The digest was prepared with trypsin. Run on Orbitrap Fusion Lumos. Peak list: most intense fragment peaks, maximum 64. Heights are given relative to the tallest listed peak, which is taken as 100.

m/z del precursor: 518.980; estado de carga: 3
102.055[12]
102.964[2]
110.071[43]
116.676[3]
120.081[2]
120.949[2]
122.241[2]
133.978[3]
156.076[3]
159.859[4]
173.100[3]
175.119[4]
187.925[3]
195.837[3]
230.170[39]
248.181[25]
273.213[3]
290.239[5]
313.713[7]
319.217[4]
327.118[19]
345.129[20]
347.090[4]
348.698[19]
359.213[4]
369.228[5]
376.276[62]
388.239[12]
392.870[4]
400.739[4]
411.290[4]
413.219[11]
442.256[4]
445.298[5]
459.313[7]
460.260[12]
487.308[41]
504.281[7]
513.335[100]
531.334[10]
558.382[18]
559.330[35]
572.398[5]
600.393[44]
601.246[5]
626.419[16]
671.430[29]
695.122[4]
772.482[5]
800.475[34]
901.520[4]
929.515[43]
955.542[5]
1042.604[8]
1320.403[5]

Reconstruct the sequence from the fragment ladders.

The neutral mass is 1553.918 Da for the 3+ precursor at m/z 518.980.

For the y series, read from the C-terminus and start from water plus a proton (19.018):
y1 376.276: +357.258 = K(+229.16)
y2 513.335: +137.059 = H
y3 626.419: +113.084 = L/I
y(n) 955.542: +329.123 = a gap, left open
Between the last y ion and the whole peptide (MH+): 599.38 = a gap, left open

From the N-terminus, the b series, with one proton (1.007) as its origin:
b2 388.239: +387.232 = possibly A + S, or G + T, after taking off the terminal +229.16 (order not shown)
b3 487.308: +99.069 = V
b4 600.393: +113.085 = L/I
b5 671.430: +71.037 = A
b6 800.475: +129.045 = E
b7 929.515: +129.040 = E
b8 1042.604: +113.089 = L/I
Mass difference, last b ion to MH+ minus H2O: 494.31 = possibly H + K(+229.16) (order not shown)

From these steps alone: [gap 387.232]VLAEELHK(tmt). Any L could be I.

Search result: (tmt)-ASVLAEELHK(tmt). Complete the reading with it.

Gap 387.232 -> (tmt)-AS (387.232)
The whole peptide comes to 1553.918 Da, against 1553.918 measured.

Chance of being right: 99%
Annotated peaks: 102.055 = immonium E, 110.071 = immonium H, 230.170 = whole tag, 273.213 = a1, 313.713 = y3 2+, 369.228 = y4-H2O 2+, 376.276 = y1, 388.239 = b2, 459.313 = a3, 487.308 = b3, 513.335 = y2, 572.398 = a4, 600.393 = b4, 626.419 = y3, 671.430 = b5, 772.482 = a6, 800.475 = b6, 901.520 = a7, 929.515 = b7, 955.542 = y6, 1042.604 = b8